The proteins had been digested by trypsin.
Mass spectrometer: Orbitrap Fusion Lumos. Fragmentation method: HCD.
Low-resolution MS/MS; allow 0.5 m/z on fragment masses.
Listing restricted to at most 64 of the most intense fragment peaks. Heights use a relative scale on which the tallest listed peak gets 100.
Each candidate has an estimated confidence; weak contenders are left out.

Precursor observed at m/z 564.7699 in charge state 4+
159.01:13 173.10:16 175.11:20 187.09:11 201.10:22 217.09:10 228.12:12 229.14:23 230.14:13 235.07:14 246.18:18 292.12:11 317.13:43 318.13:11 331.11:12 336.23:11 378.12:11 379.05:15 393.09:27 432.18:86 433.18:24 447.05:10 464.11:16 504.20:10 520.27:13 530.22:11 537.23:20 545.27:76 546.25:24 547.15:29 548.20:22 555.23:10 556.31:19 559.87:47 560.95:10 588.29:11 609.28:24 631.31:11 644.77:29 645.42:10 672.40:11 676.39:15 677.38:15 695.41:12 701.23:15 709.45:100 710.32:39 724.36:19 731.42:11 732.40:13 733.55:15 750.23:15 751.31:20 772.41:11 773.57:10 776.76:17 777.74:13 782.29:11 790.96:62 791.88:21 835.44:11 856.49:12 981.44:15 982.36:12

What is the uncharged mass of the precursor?
2255.050 Da, i.e. (m/z − 1.00728) × 4.

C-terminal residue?
R, arginine.

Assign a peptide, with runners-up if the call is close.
{"LDNCHSTPLHVAEYMLDAAR": "confident"}

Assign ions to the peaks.
709.45 is b13^2; 432.18 is y4; 545.27 is y5; 790.96 is b14^2; 559.87 is b10^2; 317.13 is y3; 644.77 is b12^2; 433.18 is y4 M+1; 609.28 is b11^2 or b16^3; 546.25 is y5 M+1; 229.14 is b2; 201.10 is a2; 175.11 is y1; 246.18 is y2; 676.39 is y6; 981.44 is b9; 520.27 is y9^2; 228.12 is y2-H2O; 856.49 is b15^2; 292.12 is b5^2; 555.23 is a5

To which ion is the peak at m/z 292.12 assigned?
m/z 292.12: b5^2, the first 5 residues (LDNCH), charge 2+.

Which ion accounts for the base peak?
The peak at m/z 709.45 comes from b13^2, that is, the first 13 residues (LDNCHSTPLHVAE), charge 2+.

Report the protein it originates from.
Glycogen debranching enzyme (AGL, P35573), residues 525 to 544.